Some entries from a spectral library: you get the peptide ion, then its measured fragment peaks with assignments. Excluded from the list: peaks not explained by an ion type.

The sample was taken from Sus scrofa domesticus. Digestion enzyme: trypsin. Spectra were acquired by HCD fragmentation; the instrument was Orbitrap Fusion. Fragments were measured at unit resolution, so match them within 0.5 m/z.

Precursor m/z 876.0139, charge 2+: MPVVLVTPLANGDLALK
147.04 12 y1
229.11 15 b2
310.23 12 b3-H2O
328.21 95 b3
331.39 5 y3
399.42 38 a4
409.38 58 b4-H2O
410.57 6 b4-H2O isotope
427.34 59 b4
428.30 6 b4 isotope
444.51 25 y4
512.56 17 a5
540.44 45 b5
611.67 8 a6
639.64 18 b6
640.59 6 b6 isotope
713.46 8 y7-NH3
730.57 19 y7
731.53 5 y7 isotope
740.48 5 b7
1011.92 100 y10
1012.93 48 y10 isotope
1112.95 69 y11
1113.78 30 y11 isotope
1212.02 43 y12
1212.98 33 y12 isotope
1325.21 30 y13
1326.17 29 y13 isotope
Confidence: 0.99

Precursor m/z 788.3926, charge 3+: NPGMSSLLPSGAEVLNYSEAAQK
346.30 33 y3
417.41 29 y4
418.35 7 y4 isotope
487.37 10 b5
512.51 21 y9(2+) or b11-H2O(2+)
521.49 8 b11(2+)
528.58 7 y5-H2O
546.47 19 y5
547.45 7 y5 isotope
633.50 44 y6
634.45 20 y6 isotope
659.57 9 a7
669.56 28 b7-H2O
687.55 33 b7
688.42 7 b7 isotope
778.63 7 y7-H2O
783.58 40 b8-NH3
796.65 58 y7
797.64 19 y7 isotope
800.65 100 b8
801.64 42 b8 isotope
910.72 80 y8
911.71 30 y8 isotope
1006.73 12 y9-NH3
1023.77 65 y9
1024.78 32 y9 isotope
1041.83 9 b11
1112.84 9 b12
1122.88 14 y10
1123.91 10 y10 isotope
1241.89 19 b13
1242.82 12 b13 isotope
1252.02 7 y11
Confidence: 0.99

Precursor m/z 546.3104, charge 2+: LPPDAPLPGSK
129.08 8 y1-H2O
147.14 7 y1
183.07 51 a2
211.08 25 b2
216.10 4 y2-H2O
234.05 6 y2
291.12 4 y3
370.14 5 y4-H2O
388.17 72 y4
389.23 10 y4 isotope
423.28 2 b4
441.19 20 y9(2+)
489.97 100 y10(2+)
494.24 11 b5
495.35 3 b5 isotope
501.24 3 y5
563.33 5 a6
591.29 9 b6
592.30 2 b6 isotope
598.40 23 y6
599.36 9 y6 isotope
669.41 24 y7
670.38 9 y7 isotope
784.43 12 y8
785.47 5 y8 isotope
863.50 4 y9-H2O
881.50 80 y9
882.53 44 y9 isotope
978.53 3 y10
979.52 2 y10 isotope
Confidence: 0.99

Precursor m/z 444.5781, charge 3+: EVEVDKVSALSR
175.08 33 y1
201.07 80 a2
211.13 17 b2-H2O
229.04 13 b2
262.23 19 y2
340.17 11 b3-H2O
375.37 16 y3
380.87 11 y7(2+)
533.29 100 y5
534.38 31 y5 isotope
632.40 55 y6
633.35 18 y6 isotope
760.37 8 y7
875.45 10 y8
Confidence: 0.99

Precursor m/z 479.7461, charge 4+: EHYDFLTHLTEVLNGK
120.25 48 F immonium
129.12 49 y1-H2O
136.23 10 Y immonium
147.07 28 y1
204.15 66 y2
239.11 56 a2
249.15 93 b2-H2O
267.21 65 b2
318.22 100 y3
430.33 17 b3
431.41 86 y4
432.48 12 y4 isotope
522.47 18 b8(2+)
530.59 18 y5
545.42 36 b4
546.44 11 b4 isotope
629.34 15 b10(2+)
760.68 11 y7
906.69 11 b7
Confidence: 0.99